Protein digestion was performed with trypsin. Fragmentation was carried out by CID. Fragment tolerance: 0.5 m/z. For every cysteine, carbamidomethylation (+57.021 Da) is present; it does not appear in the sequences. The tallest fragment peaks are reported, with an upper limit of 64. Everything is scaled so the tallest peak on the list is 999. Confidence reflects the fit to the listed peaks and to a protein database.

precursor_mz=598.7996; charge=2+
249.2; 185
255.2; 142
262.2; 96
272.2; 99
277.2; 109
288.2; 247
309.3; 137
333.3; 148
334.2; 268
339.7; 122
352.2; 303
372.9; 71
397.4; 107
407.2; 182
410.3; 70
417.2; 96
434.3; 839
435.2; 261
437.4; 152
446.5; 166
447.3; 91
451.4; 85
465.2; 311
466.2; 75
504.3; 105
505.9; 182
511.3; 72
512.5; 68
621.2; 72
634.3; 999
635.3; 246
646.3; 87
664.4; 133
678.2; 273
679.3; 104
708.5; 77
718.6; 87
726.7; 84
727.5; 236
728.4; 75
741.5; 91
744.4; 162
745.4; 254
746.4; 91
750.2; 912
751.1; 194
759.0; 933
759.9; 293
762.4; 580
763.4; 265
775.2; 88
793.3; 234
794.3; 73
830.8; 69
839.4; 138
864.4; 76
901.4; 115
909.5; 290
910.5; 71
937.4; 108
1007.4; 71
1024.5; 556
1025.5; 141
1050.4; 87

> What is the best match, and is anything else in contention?
1. TADFQTVTASR - 99%

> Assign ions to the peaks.
262.2 y2
333.3 y3
434.3 y4
634.3 y6
762.4 y7
909.5 y8
1024.5 y9
288.2 b3
435.2 b4
664.4 b6
864.4 b8
744.4 y7-H2O
372.9 y7-H2O++
1007.4 y9-NH3
646.3 b6-H2O
407.2 a4
417.2 b4-H2O or y4-NH3
745.4 b7-H2O or y7-NH3
635.3 y6 13C
910.5 y8 13C
1025.5 y9 13C